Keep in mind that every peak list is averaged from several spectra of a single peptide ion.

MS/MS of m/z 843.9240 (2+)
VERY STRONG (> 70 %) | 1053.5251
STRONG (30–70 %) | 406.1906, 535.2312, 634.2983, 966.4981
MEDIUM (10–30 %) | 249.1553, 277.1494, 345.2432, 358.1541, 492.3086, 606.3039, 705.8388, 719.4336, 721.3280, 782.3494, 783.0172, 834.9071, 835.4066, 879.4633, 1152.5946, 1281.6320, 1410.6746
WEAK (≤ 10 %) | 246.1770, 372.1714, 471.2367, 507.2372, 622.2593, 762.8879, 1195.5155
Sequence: YLEEVSSC[Carbamidomethyl]NIFVVK, probability 0.99
Explained intensity: 91%
Stretches of unproven order: Y1-L2, N9-I10, V13-K14
Explained peaks: y2 (246.1770), y3 (345.2432), y4 (492.3086), y6 (719.4336), y7 (879.4633), y8 (966.4981), y9 (1053.5251), y10 (1152.5946), y11 (1281.6320), y12 (1410.6746), y12++ (705.8388), b2 (277.1494), b3 (406.1906), b4 (535.2312), b5 (634.2983), b6 (721.3280), b10 (1195.5155), a2 (249.1553), a4 (507.2372), a5 (606.3039), precursor-H2O++ (834.9071), precursor-NH3++ (835.4066), int(EEV) (358.1541), int(LEE) (372.1714), int(LEEV) (471.2367)

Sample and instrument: The biological material was derived from Zea mays. Method used for fragmentation: CID.